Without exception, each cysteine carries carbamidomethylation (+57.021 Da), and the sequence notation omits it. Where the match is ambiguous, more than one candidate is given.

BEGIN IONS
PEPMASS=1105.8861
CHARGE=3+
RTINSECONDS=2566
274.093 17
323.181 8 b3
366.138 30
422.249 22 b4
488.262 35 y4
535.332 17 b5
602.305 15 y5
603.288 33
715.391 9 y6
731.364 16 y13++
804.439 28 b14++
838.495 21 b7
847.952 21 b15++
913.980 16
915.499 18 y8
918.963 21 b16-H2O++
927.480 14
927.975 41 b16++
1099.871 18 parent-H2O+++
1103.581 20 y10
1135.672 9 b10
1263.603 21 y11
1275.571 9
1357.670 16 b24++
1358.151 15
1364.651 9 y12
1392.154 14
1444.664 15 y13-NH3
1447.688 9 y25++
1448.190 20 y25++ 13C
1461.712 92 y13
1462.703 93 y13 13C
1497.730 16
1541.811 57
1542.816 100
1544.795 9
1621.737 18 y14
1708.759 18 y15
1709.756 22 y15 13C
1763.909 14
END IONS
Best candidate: KGHVLFRPTVSQ(+0.98)QQSCPTCSTSLLNGHFK, 0.40; else KGHVLFRPTVSQQ(+0.98)QSCPTCSTSLLNGHFK, 0.30; else KGHVLFRPTVSQQQ(+0.98)SCPTCSTSLLNGHFK, 0.25
Organism: Homo sapiens

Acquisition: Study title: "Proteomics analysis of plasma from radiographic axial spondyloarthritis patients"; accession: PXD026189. The sample analysed here came from Homo sapiens. Conditions of this sample: material: depleted plasma; treatment: adalimumab; clinical group: axial spondyloarthritis, responder. Proteins were subjected to digestion with trypsin. Acquisition was done on Q Exactive HF.